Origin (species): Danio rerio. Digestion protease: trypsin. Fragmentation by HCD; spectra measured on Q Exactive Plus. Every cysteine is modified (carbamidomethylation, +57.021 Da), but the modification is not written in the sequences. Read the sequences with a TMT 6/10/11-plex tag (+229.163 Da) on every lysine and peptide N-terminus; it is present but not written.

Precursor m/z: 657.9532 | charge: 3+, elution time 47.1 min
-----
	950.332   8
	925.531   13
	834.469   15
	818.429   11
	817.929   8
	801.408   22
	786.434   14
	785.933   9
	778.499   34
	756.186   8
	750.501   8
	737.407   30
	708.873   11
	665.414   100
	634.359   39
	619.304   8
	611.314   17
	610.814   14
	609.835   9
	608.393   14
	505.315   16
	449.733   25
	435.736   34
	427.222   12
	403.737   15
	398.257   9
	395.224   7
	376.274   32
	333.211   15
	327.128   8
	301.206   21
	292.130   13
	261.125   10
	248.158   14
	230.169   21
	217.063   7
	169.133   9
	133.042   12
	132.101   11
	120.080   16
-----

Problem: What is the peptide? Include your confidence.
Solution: APPLGLM(+15.99)PDNS(+79.97)M(+15.99)DCL
Confidence: 99%

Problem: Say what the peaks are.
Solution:
132.101: y1
133.042: Imm-C(cam)
230.169: cleaved tag
292.130: y2
301.206: b1
327.128: PDN internal
398.257: b2
608.393: b4
665.414: b5
750.501: a6
756.186: PDNS(+79.97)M(+15.99)D internal
778.499: b6
925.531: b7

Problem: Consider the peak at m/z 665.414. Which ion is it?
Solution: Ion: b5. m/z: 665.414. Corresponds to the first 5 residues (APPLG), charge 1+.

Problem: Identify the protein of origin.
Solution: Histone chaperone asf1b-B (asf1bb, Q6NY34), residues 183 to 197.

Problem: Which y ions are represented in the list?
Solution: y1 and y2.